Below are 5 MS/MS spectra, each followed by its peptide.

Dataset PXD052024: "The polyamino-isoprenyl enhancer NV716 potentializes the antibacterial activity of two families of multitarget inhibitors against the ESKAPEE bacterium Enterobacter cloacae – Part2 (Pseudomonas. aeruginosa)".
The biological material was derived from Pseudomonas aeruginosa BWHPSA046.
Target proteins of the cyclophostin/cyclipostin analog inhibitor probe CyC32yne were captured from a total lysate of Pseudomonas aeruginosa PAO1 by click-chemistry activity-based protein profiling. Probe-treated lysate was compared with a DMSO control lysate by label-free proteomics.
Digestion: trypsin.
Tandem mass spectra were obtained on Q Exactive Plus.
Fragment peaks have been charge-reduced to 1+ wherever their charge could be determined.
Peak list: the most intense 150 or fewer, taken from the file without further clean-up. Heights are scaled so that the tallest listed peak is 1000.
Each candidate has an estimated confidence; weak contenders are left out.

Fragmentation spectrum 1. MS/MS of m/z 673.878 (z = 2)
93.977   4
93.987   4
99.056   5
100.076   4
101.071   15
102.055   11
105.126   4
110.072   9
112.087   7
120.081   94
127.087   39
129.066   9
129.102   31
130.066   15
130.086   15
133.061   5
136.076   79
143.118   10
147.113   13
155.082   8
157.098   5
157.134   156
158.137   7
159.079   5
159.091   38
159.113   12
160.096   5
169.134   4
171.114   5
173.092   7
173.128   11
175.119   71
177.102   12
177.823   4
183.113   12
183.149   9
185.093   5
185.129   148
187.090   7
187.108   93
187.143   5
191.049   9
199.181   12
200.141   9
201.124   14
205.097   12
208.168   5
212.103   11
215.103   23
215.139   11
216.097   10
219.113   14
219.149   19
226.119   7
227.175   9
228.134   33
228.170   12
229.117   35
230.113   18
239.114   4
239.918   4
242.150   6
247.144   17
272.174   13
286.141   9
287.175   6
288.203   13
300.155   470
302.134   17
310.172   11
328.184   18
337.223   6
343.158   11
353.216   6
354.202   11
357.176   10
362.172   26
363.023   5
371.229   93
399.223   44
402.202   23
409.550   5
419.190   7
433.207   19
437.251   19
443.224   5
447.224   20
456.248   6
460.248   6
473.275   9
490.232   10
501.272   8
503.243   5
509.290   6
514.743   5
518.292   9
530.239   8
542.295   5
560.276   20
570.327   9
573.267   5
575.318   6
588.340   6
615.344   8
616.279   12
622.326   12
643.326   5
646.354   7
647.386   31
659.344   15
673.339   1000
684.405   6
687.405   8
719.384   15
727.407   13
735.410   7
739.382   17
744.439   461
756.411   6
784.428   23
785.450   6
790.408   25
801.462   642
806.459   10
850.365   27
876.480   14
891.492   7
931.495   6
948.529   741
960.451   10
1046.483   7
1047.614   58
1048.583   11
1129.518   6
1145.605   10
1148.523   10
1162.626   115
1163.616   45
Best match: ALDVFGPPIYVR
Probability correct: 99%
Formula: C65H99N15O16
Protein: 4-hydroxy-3-methylbut-2-enyl diphosphate reductase (ispH, Q9HVM7)
Organism: Pseudomonas aeruginosa
Stretches of unproven order: A1-L2, P8-I9, Y10-V11
Ions assigned: 948.529 (y_8); 801.462 (y_7); 300.155 (b_3); 744.439 (y_6); 157.134 (a_2); 185.129 (b_2); 1162.626 (y_10); 120.081 (immonium F); 187.108 (internal DV-CO); 371.229 (a_4); 136.076 (immonium Y); 175.119 (y_1); 399.223 (b_4); 127.087 (internal GP-CO); 229.117 (internal LD); 647.386 (y_5); 362.172 (internal DVF); 784.428 (y_7-NH3); 215.103 (internal DV); 219.149 (internal VF-CO); 437.251 (y_3); 328.184 (internal LDV); 247.144 (internal VF); 201.124 (internal LD-CO); 727.407 (y_6-NH3); 177.102 (internal FG-CO); 205.097 (internal FG); 1145.605 (y_10-NH3); 473.275 (internal PIYV); 570.327 (internal PPIYV); 155.082 (internal GP); 112.087 (immonium R-NH3); 419.190 (internal DVFG); 158.137 (a_2 iso1); 931.495 (y_8-NH3)

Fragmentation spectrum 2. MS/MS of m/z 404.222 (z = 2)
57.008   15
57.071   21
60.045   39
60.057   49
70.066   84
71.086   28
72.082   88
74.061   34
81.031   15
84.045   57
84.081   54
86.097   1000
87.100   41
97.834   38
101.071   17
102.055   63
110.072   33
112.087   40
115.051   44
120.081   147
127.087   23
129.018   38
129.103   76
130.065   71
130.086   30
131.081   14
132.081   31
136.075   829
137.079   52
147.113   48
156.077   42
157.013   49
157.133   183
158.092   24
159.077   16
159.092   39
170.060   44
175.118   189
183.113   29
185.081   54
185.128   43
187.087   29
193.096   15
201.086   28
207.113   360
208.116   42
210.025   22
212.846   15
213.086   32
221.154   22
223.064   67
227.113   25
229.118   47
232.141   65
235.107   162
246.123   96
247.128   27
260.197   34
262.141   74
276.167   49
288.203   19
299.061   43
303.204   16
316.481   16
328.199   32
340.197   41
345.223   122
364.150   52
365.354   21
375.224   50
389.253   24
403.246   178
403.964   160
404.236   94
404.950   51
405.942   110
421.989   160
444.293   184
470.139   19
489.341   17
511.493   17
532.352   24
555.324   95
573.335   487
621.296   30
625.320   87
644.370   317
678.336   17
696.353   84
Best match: YAEVLGR
Probability correct: 99%
Formula: C36H58N10O11
Stretches of unproven order: none
Ions assigned: 86.097 (immonium L/I); 136.075 (immonium Y); 573.335 (y_5); 207.113 (a_2); 644.370 (y_6); 175.118 (y_1); 444.293 (y_4); 235.107 (b_2); 345.223 (y_3); 555.324 (y_5-H2O); 72.082 (immonium V); 232.141 (y_2); 102.055 (immonium E); 84.045 (immonium E-H2O); 364.150 (b_3); 137.079 (immonium Y iso1); 229.118 (internal EV); 208.116 (a_2 iso1); 87.100 (immonium L/I iso1); 112.087 (immonium R-NH3); 328.199 (y_3-NH3); 201.086 (internal AE); 158.092 (y_1-NH3)

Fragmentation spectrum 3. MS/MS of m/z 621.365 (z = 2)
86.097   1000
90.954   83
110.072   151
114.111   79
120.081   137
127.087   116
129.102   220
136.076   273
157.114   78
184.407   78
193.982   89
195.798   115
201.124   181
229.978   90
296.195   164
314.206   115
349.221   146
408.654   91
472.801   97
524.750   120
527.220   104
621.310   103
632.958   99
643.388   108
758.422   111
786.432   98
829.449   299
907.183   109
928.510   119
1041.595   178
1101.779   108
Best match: VTLVADGIQAVR
Probability correct: 90%
Formula: C54H96N16O17
Stretches of unproven order: V1-T2, G7-R12
Ions assigned: 86.097 (immonium L/I); 829.449 (y_8); 201.124 (b_2); 1041.595 (y_10); 296.195 (b_3-H2O); 928.510 (y_9); 314.206 (b_3); 758.422 (y_7); 643.388 (y_6)

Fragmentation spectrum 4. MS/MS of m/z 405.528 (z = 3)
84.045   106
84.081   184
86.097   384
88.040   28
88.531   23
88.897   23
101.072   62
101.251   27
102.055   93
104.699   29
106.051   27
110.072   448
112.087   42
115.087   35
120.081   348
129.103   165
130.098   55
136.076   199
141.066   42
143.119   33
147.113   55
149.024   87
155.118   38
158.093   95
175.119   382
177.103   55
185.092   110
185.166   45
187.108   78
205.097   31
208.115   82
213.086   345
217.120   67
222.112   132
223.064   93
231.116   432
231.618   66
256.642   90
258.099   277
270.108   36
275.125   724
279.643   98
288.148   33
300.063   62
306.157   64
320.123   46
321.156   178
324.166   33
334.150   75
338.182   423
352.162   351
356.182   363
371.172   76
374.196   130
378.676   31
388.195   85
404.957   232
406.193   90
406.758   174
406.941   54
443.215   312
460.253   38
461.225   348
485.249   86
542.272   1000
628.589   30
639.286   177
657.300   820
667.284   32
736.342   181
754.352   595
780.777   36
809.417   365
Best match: HHVSPDGFYR
Probability correct: 99%
Formula: C55H75N17O15
Protein: Large ribosomal subunit protein bL32 (rpmF, Q9HZN4)
Organism: Pseudomonas aeruginosa
Stretches of unproven order: none
Ions assigned: 542.272 (y_4); 657.300 (y_5); 275.125 (b_2); 754.352 (y_6); 110.072 (immonium H); 231.116 (b_4(2+)); 338.182 (y_2); 175.119 (y_1); 356.182 (b_3-H2O); 120.081 (immonium F); 461.225 (b_4); 213.086 (internal PD); 443.215 (b_4-H2O); 136.076 (immonium Y); 736.342 (y_6-H2O); 321.156 (y_2-NH3); 639.286 (y_5-H2O); 222.112 (b_4-H2O(2+)); 374.196 (b_3); 185.092 (internal SP); 279.643 (b_5(2+)); 158.093 (y_1-NH3); 485.249 (y_3); 187.108 (internal VS); 231.618 (b_4(2+) iso1); 306.157 (internal HVS-H2O); 177.103 (internal GF-CO); 320.123 (internal DGF); 112.087 (immonium R-NH3); 270.108 (internal PDG); 324.166 (internal HVS); 205.097 (internal GF); 88.040 (immonium D)

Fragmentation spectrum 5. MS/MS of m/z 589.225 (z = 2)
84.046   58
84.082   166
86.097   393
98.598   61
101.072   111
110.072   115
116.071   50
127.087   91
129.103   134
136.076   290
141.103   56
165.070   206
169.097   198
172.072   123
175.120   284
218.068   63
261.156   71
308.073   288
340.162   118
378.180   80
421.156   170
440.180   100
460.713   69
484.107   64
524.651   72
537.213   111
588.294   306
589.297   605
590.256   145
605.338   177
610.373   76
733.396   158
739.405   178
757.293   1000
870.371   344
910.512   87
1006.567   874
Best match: M[+15.9949]C[+57.0215]IGYC[+57.0215]SDR
Probability correct: 99%
Formula: C45H72N14O17S3
Protein: Hydrogen cyanide synthase subunit HcnB (hcnB, Q9I1S2)
Organism: Pseudomonas aeruginosa
Stretches of unproven order: M1-C2, G4-Y5, C6-D8
Ions assigned: 757.293 (y_6); 86.097 (immonium L/I); 870.371 (y_7); 136.076 (immonium Y); 308.073 (b_2); 175.120 (y_1); 421.156 (b_3); 537.213 (y_4)